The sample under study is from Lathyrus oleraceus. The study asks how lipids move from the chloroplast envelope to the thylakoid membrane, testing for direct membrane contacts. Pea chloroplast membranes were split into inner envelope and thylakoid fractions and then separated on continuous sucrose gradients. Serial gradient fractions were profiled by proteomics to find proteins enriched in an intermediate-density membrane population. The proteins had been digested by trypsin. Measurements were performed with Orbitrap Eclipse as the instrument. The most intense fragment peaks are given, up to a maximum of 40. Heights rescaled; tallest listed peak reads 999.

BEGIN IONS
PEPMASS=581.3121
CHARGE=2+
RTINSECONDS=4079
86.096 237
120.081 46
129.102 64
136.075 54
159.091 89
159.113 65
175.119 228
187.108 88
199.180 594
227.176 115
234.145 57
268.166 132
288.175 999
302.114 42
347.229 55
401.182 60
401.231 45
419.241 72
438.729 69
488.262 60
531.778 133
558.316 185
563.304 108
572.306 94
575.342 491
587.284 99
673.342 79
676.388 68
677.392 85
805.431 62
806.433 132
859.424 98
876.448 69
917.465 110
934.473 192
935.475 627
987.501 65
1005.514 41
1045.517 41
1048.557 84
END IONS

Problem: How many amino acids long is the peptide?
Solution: The peptide has 9 residues.

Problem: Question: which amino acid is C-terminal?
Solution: Arginine, i.e. R.

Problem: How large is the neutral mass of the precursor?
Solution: (m/z − 1.00728) × 2 = 1160.610 Da.

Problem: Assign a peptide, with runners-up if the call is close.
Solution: VSVWDPFRR
Certainty: 0.99

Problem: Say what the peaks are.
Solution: 120.08 -> imm(F) | 159.09 -> imm(W) | 159.11 -> a2 | 175.12 -> y1 | 187.11 -> b2 | 268.17 -> b3-H2O | 288.18 -> y4++ | 302.11 -> internal WD | 401.18 -> internal VWD | 401.23 -> internal PFR | 438.73 -> y6++ | 488.26 -> y7++ | 531.78 -> y8++ | 558.32 -> y4-NH3 | 572.31 -> parent-H2O++ | 575.34 -> y4 | 587.28 -> b5 | 673.34 -> y5-NH3 | 859.42 -> y6-NH3 | 876.45 -> y6 | 987.50 -> b8 | 1045.52 -> y8-NH3

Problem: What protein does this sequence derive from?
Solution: Tyrosine/serine/threonine protein phosphatase (KIW84_041507, A0A9D4XCS0, Pisum sativum), residues 57 to 65.